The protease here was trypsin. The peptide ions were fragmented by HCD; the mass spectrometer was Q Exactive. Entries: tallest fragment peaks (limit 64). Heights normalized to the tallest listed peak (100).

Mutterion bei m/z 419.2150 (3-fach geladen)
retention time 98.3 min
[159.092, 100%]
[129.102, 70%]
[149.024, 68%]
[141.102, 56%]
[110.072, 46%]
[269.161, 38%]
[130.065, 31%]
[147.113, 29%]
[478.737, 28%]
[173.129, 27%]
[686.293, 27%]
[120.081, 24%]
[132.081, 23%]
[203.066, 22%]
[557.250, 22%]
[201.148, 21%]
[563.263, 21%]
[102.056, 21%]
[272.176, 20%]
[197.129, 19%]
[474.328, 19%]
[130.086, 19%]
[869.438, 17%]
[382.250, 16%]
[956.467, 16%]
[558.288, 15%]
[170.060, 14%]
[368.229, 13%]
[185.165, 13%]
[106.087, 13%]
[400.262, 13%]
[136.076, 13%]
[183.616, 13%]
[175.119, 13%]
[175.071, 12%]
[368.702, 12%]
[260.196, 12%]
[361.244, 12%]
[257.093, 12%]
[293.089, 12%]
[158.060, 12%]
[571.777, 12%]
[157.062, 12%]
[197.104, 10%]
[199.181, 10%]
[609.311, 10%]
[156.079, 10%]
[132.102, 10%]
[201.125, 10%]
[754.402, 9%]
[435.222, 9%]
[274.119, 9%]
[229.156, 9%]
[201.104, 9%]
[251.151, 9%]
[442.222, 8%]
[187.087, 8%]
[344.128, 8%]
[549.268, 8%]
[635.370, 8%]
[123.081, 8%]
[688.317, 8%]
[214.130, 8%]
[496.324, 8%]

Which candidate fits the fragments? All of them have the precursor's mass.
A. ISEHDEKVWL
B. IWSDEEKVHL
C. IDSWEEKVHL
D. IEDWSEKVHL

Candidate B: IWSDEEKVHL. b and y ions matched: 3 for A, 10 for B, 6 for C and 5 for D.

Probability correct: 0.99
Fragment assignments:
- 102.056: immonium E
- 110.072: immonium H
- 132.102: y1
- 159.092: immonium W
- 251.151: y2-H2O
- 269.161: y2
- 272.176: a2
- 368.229: y3
- 368.702: y6-H2O++
- 435.222: y7++
- 478.737: y8++
- 496.324: y4
- 563.263: y9-NH3++
- 571.777: y9++
- 754.402: y6
- 869.438: y7
- 956.467: y8